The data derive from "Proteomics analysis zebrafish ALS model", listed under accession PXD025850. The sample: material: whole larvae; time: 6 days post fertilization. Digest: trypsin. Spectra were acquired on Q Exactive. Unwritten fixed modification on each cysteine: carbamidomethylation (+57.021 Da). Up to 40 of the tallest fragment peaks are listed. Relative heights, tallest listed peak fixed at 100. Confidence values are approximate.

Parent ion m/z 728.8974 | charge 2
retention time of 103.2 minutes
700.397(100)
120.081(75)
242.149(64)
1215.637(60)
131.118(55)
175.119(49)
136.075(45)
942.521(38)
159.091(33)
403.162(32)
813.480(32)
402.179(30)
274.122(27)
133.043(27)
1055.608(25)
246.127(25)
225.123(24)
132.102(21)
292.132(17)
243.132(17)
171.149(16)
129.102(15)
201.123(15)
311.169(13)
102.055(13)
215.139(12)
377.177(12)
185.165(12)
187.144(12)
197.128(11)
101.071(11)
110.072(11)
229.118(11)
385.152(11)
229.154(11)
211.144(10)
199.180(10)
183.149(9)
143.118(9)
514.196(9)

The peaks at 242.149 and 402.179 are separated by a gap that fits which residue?
The observed gap, 160.030, agrees with the residue mass of cysteine (C) with carbamidomethylation, 160.031.

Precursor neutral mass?
Multiplying (m/z − 1.00728) by 2 gives a neutral mass of 1455.780 Da.

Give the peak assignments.
700.40 y6, 242.15 b2, 1215.64 y10, 175.12 y1, 942.52 y8, 403.16 int. CLE, 813.48 y7, 402.18 b3, 274.12 int. CL, 133.04 imm(C(cam)), 1055.61 y9, 246.13 int. CL-28, 225.12 b2-17, 243.13 int. LE, 201.12 int. LS, 102.06 imm(E), 215.14 int. LE-28, 377.18 y3, 101.07 imm(Q), 385.15 b3-17, 211.14 int. IP, 183.15 int. IP-28

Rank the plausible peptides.
LQCLEIPILSDR
Match confidence: 99%
Runners-up: none found

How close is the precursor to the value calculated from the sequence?
Calculated m/z 728.8951 implies an error of +3.2 ppm.

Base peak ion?
m/z 700.397 is identified as y6, representing the last 6 residues (PILSDR), charge 1+.